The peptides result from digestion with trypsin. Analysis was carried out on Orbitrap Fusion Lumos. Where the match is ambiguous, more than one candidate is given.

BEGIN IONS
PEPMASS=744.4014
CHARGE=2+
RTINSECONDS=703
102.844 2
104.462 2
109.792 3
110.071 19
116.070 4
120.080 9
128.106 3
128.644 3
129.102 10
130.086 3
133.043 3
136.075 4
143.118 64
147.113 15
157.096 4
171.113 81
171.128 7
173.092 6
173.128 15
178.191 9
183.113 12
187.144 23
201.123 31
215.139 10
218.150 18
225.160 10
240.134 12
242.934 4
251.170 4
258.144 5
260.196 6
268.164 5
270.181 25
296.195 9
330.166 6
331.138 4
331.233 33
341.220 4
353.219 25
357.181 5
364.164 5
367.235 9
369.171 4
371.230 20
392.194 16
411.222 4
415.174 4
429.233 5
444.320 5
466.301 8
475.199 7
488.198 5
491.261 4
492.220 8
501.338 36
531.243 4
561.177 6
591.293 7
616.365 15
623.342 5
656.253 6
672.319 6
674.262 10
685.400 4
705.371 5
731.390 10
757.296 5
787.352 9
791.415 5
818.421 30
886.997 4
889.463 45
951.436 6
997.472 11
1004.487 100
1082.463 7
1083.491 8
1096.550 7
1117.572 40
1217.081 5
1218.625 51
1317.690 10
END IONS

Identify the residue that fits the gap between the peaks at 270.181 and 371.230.
Taking the difference yields 101.049, in agreement with threonine (T), residue mass 101.048.

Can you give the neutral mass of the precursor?
It comes to 1486.788 Da, via (m/z − 1.00728) × 2.

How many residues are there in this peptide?
Residues: 15.

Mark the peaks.
147.113 → y1 +K
218.150 → y2 +A
331.233 → y3 +L
444.320 → y4 +I
501.338 → y5 +G
616.365 → y6 +D
731.390 → y7 +D
818.421 → y8 +S
889.463 → y9 +A
1004.487 → y10 +D
1117.572 → y11 +L
1218.625 → y12 +T
1317.690 → y13 +V
171.113 → b2 +AV
270.181 → b3 +V
371.230 → b4 +T
129.102 → y1-H2O
130.086 → y1-NH3
201.123 → y2-NH3
353.219 → b4-H2O
466.301 → b5-H2O
143.118 → a2
187.144 → TL-CO internal
215.139 → TL internal
330.166 → TLD internal
429.233 → VTLD internal

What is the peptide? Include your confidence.
1. AVVTLDASDDGILAK: confident, 99%

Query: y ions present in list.
y1, y2, y3, y4, y5, y6, y7, y8, y9, y10, y11, y12 and y13.

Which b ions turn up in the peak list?
b2, b3 and b4.

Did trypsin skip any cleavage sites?
None were missed.